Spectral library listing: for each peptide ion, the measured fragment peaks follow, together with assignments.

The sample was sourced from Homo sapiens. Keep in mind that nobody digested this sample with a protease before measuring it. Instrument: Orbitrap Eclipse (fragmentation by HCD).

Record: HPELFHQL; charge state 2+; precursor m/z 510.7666
101.071	8	immonium Q
110.071	100	immonium H
120.081	15	immonium F
132.102	19	y1
136.076	45	?
140.118	6	?
157.134	5	?
166.053	8	?
184.074	13	?
187.144	6	?
197.129	7	?
199.108	6	internal PE-28
200.140	6	?
201.124	7	?
203.139	8	?
206.637	7	?
215.140	5	?
223.108	7	?
226.119	6	?
226.155	10	?
227.103	7	internal PE
231.098	6	?
233.150	7	?
235.119	25	b2
235.145	46	?
237.135	12	?
242.150	24	y2-18
243.134	20	y2-17
260.161	6	y2
263.140	16	?
266.125	7	internal HQ
323.694	8	?
337.691	27	?
346.151	7	b3-18
362.184	6	?
381.192	8	b6^2
389.705	16	?
397.221	12	y3
436.217	6	b7-18^2
442.239	10	y7^2
445.221	12	b7^2
453.760	8	?
454.226	8	?
478.297	19	?
493.252	15	?
501.763	5	p-18^2
502.262	7	?
514.264	6	?
596.322	11	a5
606.306	8	b5-18
624.316	30	b5
627.349	7	?
645.361	8	?
674.376	7	?
681.406	5	?
733.380	8	a6
741.417	10	?
743.367	9	b6-18
752.375	9	internal PELFHQ
758.444	19	?
761.376	12	b6
818.444	9	?
866.444	7	y7-17
883.470	17	y7
Confidence in the match: 99%

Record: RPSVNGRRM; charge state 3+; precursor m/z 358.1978
104.053	10	immonium M
110.071	23	?
112.087	20	immonium R-17
115.087	11	?
127.087	19	?
129.102	55	?
132.102	7	?
140.082	6	?
143.118	6	?
157.097	9	?
157.109	18	?
159.113	9	?
175.119	21	?
185.092	10	?
195.113	7	?
197.129	7	?
226.155	7	?
237.135	8	b2-17
254.162	37	b2
286.010	14	?
287.008	22	?
288.008	45	?
306.161	9	y2
308.843	36	?
313.199	7	a3
314.198	6	?
314.519	100	?
319.875	7	?
320.178	6	?
320.512	7	?
323.183	17	b3-18
324.167	10	b3-17
337.538	6	?
341.019	14	?
341.194	56	b3
344.697	8	?
352.524	30	p-17^3
369.188	9	?
384.218	14	b7^2
384.712	10	?
393.224	61	?
396.711	8	?
410.218	10	y7^2
412.268	15	a4
423.236	6	b4-17
424.238	7	?
432.744	6	?
440.263	15	b4
441.261	7	?
441.751	12	?
449.740	8	y8-18^2
450.231	16	y8-17^2
458.744	61	y8^2
462.762	8	?
468.231	7	?
507.272	12	?
591.304	6	?
599.274	17	?
616.300	30	y5-17
627.269	10	?
628.353	6	?
715.368	6	y6-17
802.401	22	y7-17
899.457	8	y8-17
Confidence in the match: 99%

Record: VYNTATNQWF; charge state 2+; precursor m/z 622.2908
102.055	8	?
110.071	53	?
115.087	4	?
120.081	69	immonium F
129.102	68	?
130.065	8	?
132.081	6	?
136.076	84	immonium Y
140.118	7	?
141.103	5	?
159.092	100	immonium W
166.087	31	y1
169.134	11	?
173.092	8	internal TA
175.072	7	?
183.150	5	?
185.056	4	?
197.129	7	?
201.124	5	?
203.103	16	?
203.118	14	?
216.098	14	internal NT
223.108	9	?
225.099	4	?
226.083	4	?
226.119	4	?
226.156	5	?
228.135	5	?
231.098	14	?
235.145	35	a2
239.114	4	?
240.135	5	?
243.110	9	internal NQ
251.122	6	?
263.140	16	b2
278.115	10	internal YN
283.145	6	?
298.120	4	?
335.140	33	?
344.158	7	internal TNQ
352.167	12	y2
370.173	4	?
377.184	5	b3
415.196	6	internal ATNQ
429.191	5	internal NQW
462.216	4	y3-18
517.276	6	?
531.257	5	b5-18
549.270	6	b5
600.813	4	?
601.276	5	?
616.823	6	?
630.285	5	?
632.308	6	b6-18
650.318	4	b6
664.341	6	?
715.407	5	?
751.378	13	?
857.388	5	?
874.407	6	b8-18
875.398	11	b8-17
892.423	13	b8
980.531	5	?
1022.511	4	?
Confidence in the match: 99%